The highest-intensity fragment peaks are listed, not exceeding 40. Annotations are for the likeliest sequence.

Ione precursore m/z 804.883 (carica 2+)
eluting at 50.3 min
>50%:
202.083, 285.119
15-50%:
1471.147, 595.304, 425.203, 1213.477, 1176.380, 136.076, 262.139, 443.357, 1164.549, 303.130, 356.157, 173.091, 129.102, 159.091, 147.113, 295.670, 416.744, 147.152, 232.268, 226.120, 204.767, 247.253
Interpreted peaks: {"y1 +K": 147.11, "y2 +D": 262.14, "y3 +Y": 425.20, "y5 +GI": 595.30, "y10": 1164.55, "b2 +SN": 202.08, "b3 +T": 303.13, "y1-H2O": 129.10, "b3-H2O": 285.12, "b4-H2O": 356.16, "int(TA)": 173.09, "immonium Y": 136.08}
Possible sequences: {"SNTAAASYTFGIYDK": "99%"}
PTMs: none
Share of listed intensity explained: 63%
Backbone bonds with an ion: 7 of 14
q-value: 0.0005
Order taken from the database: S1-N2, A6-F10, G11-I12

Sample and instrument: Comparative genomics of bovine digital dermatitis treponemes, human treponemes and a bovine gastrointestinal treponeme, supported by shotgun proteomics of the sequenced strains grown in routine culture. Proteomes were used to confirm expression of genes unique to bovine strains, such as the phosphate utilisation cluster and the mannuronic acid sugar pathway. Experimental condition: material: cell pellet. Peptides were generated by digestion with trypsin. Spectra were acquired on Q Exactive.